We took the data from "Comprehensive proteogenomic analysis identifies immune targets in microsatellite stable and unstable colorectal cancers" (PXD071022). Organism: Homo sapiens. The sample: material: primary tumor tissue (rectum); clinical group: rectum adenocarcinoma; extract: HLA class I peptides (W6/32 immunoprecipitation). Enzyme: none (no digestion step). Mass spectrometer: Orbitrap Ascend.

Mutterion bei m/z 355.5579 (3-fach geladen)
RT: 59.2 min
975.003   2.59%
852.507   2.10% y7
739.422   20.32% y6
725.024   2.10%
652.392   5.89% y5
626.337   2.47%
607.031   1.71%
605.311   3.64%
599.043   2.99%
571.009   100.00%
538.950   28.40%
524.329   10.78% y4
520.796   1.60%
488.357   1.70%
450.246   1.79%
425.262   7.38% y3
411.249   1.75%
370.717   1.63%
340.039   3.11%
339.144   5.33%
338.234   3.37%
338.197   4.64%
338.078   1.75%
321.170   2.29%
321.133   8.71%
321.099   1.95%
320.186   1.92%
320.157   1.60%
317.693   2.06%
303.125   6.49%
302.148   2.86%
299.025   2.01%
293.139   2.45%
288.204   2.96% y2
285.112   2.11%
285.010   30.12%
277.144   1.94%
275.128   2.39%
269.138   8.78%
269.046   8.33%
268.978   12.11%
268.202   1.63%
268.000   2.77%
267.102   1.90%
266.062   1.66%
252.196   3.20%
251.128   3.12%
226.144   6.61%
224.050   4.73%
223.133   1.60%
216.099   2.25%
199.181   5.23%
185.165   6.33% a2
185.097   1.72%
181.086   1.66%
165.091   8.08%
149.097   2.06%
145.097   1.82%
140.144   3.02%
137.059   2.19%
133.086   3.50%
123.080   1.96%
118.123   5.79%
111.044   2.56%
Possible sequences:
1) VLLSQVHRL | highly likely
Modified residues: none | Precursor mass error: +1.6 ppm | Intensity explained: 14% | Bond coverage: 6 of 8 | Measured neutral mass: 1063.652 Da